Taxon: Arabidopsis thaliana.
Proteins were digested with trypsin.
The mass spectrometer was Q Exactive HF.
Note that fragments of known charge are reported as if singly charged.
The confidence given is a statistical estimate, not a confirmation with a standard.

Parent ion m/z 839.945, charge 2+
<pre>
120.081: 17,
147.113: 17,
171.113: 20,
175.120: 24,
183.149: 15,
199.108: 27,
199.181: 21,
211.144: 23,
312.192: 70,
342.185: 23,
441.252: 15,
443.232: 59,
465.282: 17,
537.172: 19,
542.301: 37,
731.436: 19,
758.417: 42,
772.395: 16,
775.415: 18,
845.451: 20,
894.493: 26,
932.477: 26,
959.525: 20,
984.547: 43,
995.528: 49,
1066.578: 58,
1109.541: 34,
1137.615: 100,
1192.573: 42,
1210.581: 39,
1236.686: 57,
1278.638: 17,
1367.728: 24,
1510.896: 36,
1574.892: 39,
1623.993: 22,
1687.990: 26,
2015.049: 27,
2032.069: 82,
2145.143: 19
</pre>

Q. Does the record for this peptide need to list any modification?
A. Nope.

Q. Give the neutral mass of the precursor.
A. 1677.875 Da, where the mass equals 2 times (m/z − 1.00728).

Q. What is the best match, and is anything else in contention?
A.
- TPLMVAATYGSIDVIK [good, 90%]

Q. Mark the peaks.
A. {"y1": 147.11, "a2": 171.11, "PL-CO internal": 183.15, "b2": 199.11, "PL internal": 211.14, "b3": 312.19, "PLM internal": 342.19, "PLMV internal": 441.25, "b4": 443.23, "b5": 542.30, "y7": 731.44, "y8": 894.49, "y10": 1066.58, "y11": 1137.62, "y12": 1236.69, "y13": 1367.73}

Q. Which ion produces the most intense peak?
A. m/z 1137.615: y11, the last 11 residues (AATYGSIDVIK), charge 1+.

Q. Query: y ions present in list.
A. y1, y7, y8, y10, y11, y12 and y13.